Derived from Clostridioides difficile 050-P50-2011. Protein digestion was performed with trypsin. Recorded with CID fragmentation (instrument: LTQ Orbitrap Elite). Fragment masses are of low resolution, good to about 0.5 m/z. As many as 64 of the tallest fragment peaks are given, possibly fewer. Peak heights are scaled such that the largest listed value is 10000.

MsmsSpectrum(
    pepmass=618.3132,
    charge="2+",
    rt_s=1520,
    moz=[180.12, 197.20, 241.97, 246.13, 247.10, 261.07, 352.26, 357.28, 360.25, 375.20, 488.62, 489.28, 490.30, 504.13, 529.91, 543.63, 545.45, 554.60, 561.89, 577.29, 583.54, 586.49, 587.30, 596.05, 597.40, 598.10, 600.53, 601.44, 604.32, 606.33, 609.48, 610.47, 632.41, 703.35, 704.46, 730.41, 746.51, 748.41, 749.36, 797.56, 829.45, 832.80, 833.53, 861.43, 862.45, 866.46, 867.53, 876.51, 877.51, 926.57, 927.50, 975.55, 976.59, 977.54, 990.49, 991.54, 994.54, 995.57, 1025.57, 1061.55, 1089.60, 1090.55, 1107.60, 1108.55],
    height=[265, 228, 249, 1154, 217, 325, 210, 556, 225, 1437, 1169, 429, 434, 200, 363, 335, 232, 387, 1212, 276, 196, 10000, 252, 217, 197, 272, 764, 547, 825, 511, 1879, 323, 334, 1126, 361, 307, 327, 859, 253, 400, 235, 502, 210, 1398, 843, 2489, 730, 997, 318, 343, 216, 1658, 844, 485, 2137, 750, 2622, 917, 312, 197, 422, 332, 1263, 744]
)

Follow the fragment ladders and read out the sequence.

The precursor appears at m/z 618.3132 with charge 2+; its neutral mass is 1234.612 Da.

Here is the y series, read from the C-terminus and starting from water plus a proton (19.018):
y2 246.13: +227.11 = possibly A + R, or K/Q + V, or L/I + N
y3 375.20: +129.07 = E
y4 490.30: +115.10 = D
y6 748.41: +258.11 = tentatively E + E
y7 876.51: +128.10 = K/Q
y8 975.55: +99.04 = V
From the last y ion to the intact peptide (MH+): 260.07 = possibly E + M, or F + L/I, or L/I + M(+15.99), or P + Y

With a proton (1.007) as the starting point, the b ladder from the N-terminus reads:
b2 261.07: +260.06 = possibly E + M, or F + L/I, or L/I + M(+15.99), or P + Y
b3 360.25: +99.18 = V
b? 746.51: +386.26 = residues left unassigned
b? 861.43: +114.92 = D
b? 990.49: +129.06 = E
b? 1089.60: +99.11 = V
From the final b ion to the whole peptide (MH+ minus water): 128.01 = K/Q

Partial sequence: <260.06>V(K/Q)<258.11>DEV(K/Q).

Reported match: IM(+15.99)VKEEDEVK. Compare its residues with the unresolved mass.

260.06 = IM(+15.99) (calculated 260.119)
258.11 = EE (calculated 258.085)
The peptide's calculated mass is 1234.612 Da.

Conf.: 99%
Interpreted peaks: 990.49 -> b8, 609.48 -> parent-H2O++, 975.55 -> y8, 375.20 -> y3, 861.43 -> b7, 561.89 -> y9++, 488.62 -> y8++, 246.13 -> y2, 876.51 -> y7, 748.41 -> y6, 976.59 -> y8 isotope, 862.45 -> b7 isotope, 991.54 -> b8 isotope, 357.28 -> y3-H2O, 490.30 -> y4, 1089.60 -> b9, 1090.55 -> b9 isotope, 746.51 -> b6, 261.07 -> b2, 877.51 -> y7 isotope, 730.41 -> y6-H2O, 749.36 -> y6 isotope, 360.25 -> b3, 1061.55 -> a9